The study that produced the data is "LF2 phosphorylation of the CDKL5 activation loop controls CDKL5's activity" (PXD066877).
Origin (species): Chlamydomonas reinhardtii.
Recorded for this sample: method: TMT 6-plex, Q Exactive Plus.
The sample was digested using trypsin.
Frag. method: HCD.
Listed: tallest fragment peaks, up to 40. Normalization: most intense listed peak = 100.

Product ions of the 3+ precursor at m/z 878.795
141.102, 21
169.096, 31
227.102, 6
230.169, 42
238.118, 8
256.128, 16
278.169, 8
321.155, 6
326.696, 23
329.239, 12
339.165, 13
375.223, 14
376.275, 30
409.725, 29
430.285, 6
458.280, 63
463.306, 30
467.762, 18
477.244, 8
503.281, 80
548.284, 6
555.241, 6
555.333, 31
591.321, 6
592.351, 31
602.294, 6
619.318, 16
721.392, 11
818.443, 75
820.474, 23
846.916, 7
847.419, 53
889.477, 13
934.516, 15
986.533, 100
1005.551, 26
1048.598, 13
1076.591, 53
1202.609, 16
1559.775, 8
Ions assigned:
m/z 376.275: y1
m/z 463.306: y2
m/z 592.351: y3
m/z 721.392: y4
m/z 818.443: y5
m/z 409.725: y5++
m/z 889.477: y6
m/z 986.533: y7
m/z 1202.609: y9
m/z 329.239: b1
m/z 458.280: b2
m/z 555.333: b3
m/z 820.474: b6
m/z 934.516: b7
m/z 1005.551: b8
m/z 1076.591: b9
m/z 430.285: a2
m/z 1048.598: a9
m/z 141.102: internal PA-CO
m/z 169.096: internal PA
m/z 227.102: internal EP
m/z 238.118: internal PAS-H2O
m/z 256.128: internal PAS
m/z 477.244: internal PPPAN
m/z 548.284: internal PPPANA
m/z 230.169: tag ion
Possible identities:
1. [TMT6plex]-VEPPPANAAPASTSEPAPEESK[TMT6plex] (99%)
Modifications: a TMT 6/10/11-plex tag on the N-terminus and a TMT 6/10/11-plex tag on K22; Formula: C109[13C]8H186N26[15N]2O40; Calculated mass: 2633.3590 Da; Intensity explained: 73%; Cleavages seen: 15 of 21; Taxon: Chlamydomonas reinhardtii; Measured neutral mass: 2633.363 Da; Stretches of unproven order: P4-A6, P10-T13, S14-E15